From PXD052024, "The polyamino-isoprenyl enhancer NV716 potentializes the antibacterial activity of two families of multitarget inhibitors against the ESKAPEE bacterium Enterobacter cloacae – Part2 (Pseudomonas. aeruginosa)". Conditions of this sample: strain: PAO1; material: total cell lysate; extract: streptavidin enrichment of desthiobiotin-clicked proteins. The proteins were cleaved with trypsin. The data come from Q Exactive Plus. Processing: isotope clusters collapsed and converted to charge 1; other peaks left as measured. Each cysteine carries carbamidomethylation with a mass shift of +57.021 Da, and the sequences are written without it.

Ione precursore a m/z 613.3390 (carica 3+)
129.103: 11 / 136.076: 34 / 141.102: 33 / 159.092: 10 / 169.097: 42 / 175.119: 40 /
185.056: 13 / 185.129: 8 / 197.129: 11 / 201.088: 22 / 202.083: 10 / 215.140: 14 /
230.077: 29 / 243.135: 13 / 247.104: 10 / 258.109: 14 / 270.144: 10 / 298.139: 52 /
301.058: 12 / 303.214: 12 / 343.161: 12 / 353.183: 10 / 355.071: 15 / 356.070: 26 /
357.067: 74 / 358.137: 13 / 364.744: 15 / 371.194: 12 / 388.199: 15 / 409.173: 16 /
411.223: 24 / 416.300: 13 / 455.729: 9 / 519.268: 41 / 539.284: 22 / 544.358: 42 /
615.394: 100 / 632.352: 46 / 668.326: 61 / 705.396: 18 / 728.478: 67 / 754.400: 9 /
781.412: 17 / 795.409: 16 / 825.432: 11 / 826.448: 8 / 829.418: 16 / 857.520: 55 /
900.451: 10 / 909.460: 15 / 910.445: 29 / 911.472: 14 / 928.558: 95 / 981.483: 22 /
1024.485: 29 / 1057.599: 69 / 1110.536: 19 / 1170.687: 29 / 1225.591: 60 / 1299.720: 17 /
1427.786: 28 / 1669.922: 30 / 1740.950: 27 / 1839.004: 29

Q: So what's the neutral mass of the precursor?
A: 1836.995 Da, the result of (m/z minus 1.00728) times 3.

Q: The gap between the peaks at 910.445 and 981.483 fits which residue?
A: Subtraction gives 71.038, which matches the residue mass of alanine (A) (71.037).

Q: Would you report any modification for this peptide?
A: No reportable modification.

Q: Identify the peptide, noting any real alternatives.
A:
  PAEIQELEAELAQLKR: 0.99

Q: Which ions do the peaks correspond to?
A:
- a2, 141.10
- b2, 169.10
- y1, 175.12
- internal LA, 185.13
- internal AE, 201.09
- internal EI-CO, 215.14
- internal EI, 243.14
- internal QE, 258.11
- a3, 270.14
- b3, 298.14
- y2, 303.21
- internal EIQ-H2O, 353.18
- y6++, 364.74
- internal EIQ, 371.19
- b4, 411.22
- y3, 416.30
- b5, 539.28
- y4, 544.36
- y5, 615.39
- b6, 668.33
- y12-H2O++, 705.40
- y6, 728.48
- b7, 781.41
- y14-H2O++, 826.45
- y7, 857.52
- b8, 910.45
- y8, 928.56
- b9, 981.48
- y9, 1057.60
- b10, 1110.54
- y10, 1170.69
- y11, 1299.72
- y12, 1427.79
- y14, 1669.92
- y15, 1740.95

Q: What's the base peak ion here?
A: m/z: 615.394 | Ion: y5 | Description: the last 5 residues (AQLKR), charge 1+

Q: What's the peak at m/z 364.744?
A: It is y6++ at m/z 364.744: the last 6 residues (LAQLKR), charge 2+.

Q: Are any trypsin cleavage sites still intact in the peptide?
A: Cleavage did not occur after K15; the total is 1.

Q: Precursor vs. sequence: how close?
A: The deviation from the calculated m/z of 613.3388 is +0.3 ppm.